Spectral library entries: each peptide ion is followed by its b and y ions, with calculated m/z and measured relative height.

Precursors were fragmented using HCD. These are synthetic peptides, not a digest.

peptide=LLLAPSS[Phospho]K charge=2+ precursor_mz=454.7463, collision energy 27
* 147.11 (0.040) "y1"
* 227.18 (1.000) "b2"
* 249.60 (0.040) "y4++"
* 314.11 (0.020) "y2"
* 340.26 (0.180) "b3"
* 398.20 (0.020) "y7++"
* 411.30 (0.050) "b4"
* 498.20 (0.670) "y4"
* 569.23 (0.410) "y5"
* 682.32 (0.890) "y6"
* 795.40 (0.110) "y7"

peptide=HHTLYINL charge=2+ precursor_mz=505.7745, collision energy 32
* 132.10 (0.280) "y1"
* 245.13 (0.050) "b4++"
* 246.14 (0.310) "y2"
* 275.13 (0.570) "b2"
* 326.66 (0.080) "b5++"
* 359.23 (0.030) "y3"
* 376.17 (0.140) "b3"
* 440.23 (0.040) "b7++"
* 489.26 (0.480) "b4"
* 652.32 (1.000) "b5"
* 765.40 (0.340) "b6"
* 879.45 (0.150) "b7"

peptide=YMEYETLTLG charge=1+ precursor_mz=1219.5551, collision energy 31
* 189.12 (0.020) "y2"
* 290.17 (0.040) "y3"
* 295.11 (0.390) "b2"
* 424.15 (1.000) "b3"
* 587.22 (0.200) "b4"
* 716.26 (0.130) "b5"
* 817.31 (0.100) "b6"
* 930.39 (0.040) "b7"
* 1031.44 (0.020) "b8"

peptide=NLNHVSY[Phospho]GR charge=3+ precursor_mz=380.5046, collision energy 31
* 175.12 (0.120) "y1"
* 228.13 (0.020) "b2"
* 232.14 (0.300) "y2"
* 281.60 (0.090) "y4++"
* 399.67 (0.240) "y6++"
* 456.69 (0.200) "y7++"
* 475.17 (0.400) "y3"
* 562.20 (1.000) "y4"
* 661.27 (0.600) "y5"
* 798.33 (0.040) "y6"

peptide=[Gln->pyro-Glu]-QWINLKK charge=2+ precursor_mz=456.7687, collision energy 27
* 147.11 (0.480) "y1"
* 251.67 (0.010) "y4++"
* 275.21 (0.410) "y2"
* 298.12 (0.380) "b2"
* 308.21 (0.300) "y5++"
* 388.29 (0.300) "y3"
* 401.25 (0.050) "y6++"
* 411.20 (0.260) "b3"
* 502.33 (1.000) "y4"
* 525.25 (0.190) "b4"
* 615.42 (0.350) "y5"
* 638.33 (0.100) "b5"

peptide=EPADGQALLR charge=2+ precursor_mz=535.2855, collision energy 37
* 175.12 (0.470) "y1"
* 227.10 (0.020) "b2"
* 288.20 (0.370) "y2"
* 401.29 (0.330) "y3"
* 470.76 (0.080) "y9++"
* 472.32 (0.710) "y4"
* 600.38 (0.200) "y5"
* 657.40 (1.000) "y6"
* 772.43 (0.560) "y7"
* 843.47 (0.570) "y8"
* 940.52 (0.020) "y9"

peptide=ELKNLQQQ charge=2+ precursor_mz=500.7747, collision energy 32
* 147.08 (1.000) "y1"
* 275.14 (0.300) "y2"
* 485.27 (0.120) "b4"
* 598.36 (0.090) "b5"
* 726.41 (0.130) "b6"
* 758.42 (0.420) "y6"

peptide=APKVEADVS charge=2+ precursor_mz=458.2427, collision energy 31
* 106.05 (0.320) "y1"
* 169.10 (0.100) "b2"
* 205.12 (0.100) "y2"
* 297.19 (0.140) "b3"
* 356.19 (0.110) "b7++"
* 396.26 (0.200) "b4"
* 422.72 (0.040) "y8++"
* 525.30 (0.120) "b5"
* 596.34 (0.150) "b6"
* 711.37 (1.000) "b7"
* 810.44 (0.070) "b8"

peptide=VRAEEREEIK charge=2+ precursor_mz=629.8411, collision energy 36
* 147.11 (0.370) "y1"
* 256.18 (0.200) "b2"
* 260.20 (0.220) "y2"
* 371.20 (0.050) "b6++"
* 435.73 (0.080) "b7++"
* 456.26 (0.350) "b4"
* 500.25 (1.000) "b8++"
* 518.28 (0.060) "y4"
* 556.79 (0.170) "b9++"
* 580.31 (0.050) "y9++"
* 585.30 (0.080) "b5"
* 674.38 (0.070) "y5"
* 803.43 (0.280) "y6"
* 1003.51 (0.580) "y8"

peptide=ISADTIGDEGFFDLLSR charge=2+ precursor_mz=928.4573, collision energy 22
* 175.12 (0.050) "y1"
* 201.12 (0.030) "b2"
* 262.15 (0.200) "y2"
* 272.16 (0.010) "b3"
* 375.24 (0.130) "y3"
* 387.19 (0.150) "b4"
* 488.24 (0.270) "b5"
* 488.32 (0.100) "y4"
* 601.32 (0.330) "b6"
* 603.35 (0.100) "y5"
* 658.34 (0.060) "b7"
* 684.84 (0.020) "y12++"
* 735.37 (0.050) "y13++"
* 750.41 (0.170) "y6"
* 773.37 (0.100) "b8"
* 792.88 (0.040) "y14++"
* 828.40 (0.150) "y15++"
* 871.92 (0.080) "y16++"
* 897.48 (0.100) "y7"
* 902.41 (0.120) "b9"
* 954.50 (0.320) "y8"
* 959.43 (0.030) "b10"
* 1083.55 (0.160) "y9"
* 1106.50 (0.050) "b11"
* 1198.57 (0.160) "y10"
* 1253.57 (0.030) "b12"
* 1255.60 (1.000) "y11"
* 1368.68 (0.240) "y12"
* 1469.73 (0.090) "y13"
* 1481.68 (0.040) "b14"
* 1584.75 (0.030) "y14"
* 1594.76 (0.050) "b15"
* 1655.79 (0.020) "y15"

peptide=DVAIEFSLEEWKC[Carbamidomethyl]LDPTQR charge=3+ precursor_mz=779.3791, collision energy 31
* 175.12 (0.140) "y1"
* 215.10 (0.570) "b2"
* 286.14 (0.690) "b3"
* 399.22 (0.090) "b4"
* 501.28 (1.000) "y4"
* 509.26 (0.040) "y8++"
* 602.30 (0.060) "y9++"
* 616.30 (0.060) "y5"
* 729.39 (0.070) "y6"
* 731.34 (0.060) "y11++"
* 762.37 (0.070) "b7"
* 787.89 (0.060) "y12++"
* 831.40 (0.170) "y13++"
* 889.42 (0.230) "y7"
* 904.94 (0.220) "y14++"
* 969.46 (0.350) "y15++"
* 1017.51 (0.140) "y8"
* 1026.00 (0.120) "y16++"
* 1061.52 (0.200) "y17++"
* 1203.59 (0.120) "y9"
* 1332.64 (0.070) "y10"

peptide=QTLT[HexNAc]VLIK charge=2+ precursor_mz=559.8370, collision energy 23
* 147.11 (0.400) "y1"
* 230.11 (0.620) "b2"
* 260.20 (0.250) "y2"
* 343.20 (0.050) "b3"
* 373.28 (0.520) "y3"
* 472.35 (0.330) "y4"
* 776.48 (0.230) "y5"
* 889.56 (1.000) "y6"
* 990.61 (0.230) "y7"

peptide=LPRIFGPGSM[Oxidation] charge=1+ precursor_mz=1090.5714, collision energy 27
* 367.25 (0.540) "b3"
* 407.16 (0.270) "y4"
* 464.18 (0.420) "y5"
* 480.33 (0.260) "b4"
* 611.25 (0.260) "y6"
* 627.40 (0.540) "b5"
* 684.42 (0.480) "b6"
* 880.43 (1.000) "y8"
* 925.53 (0.710) "b9"
* 977.49 (0.280) "y9"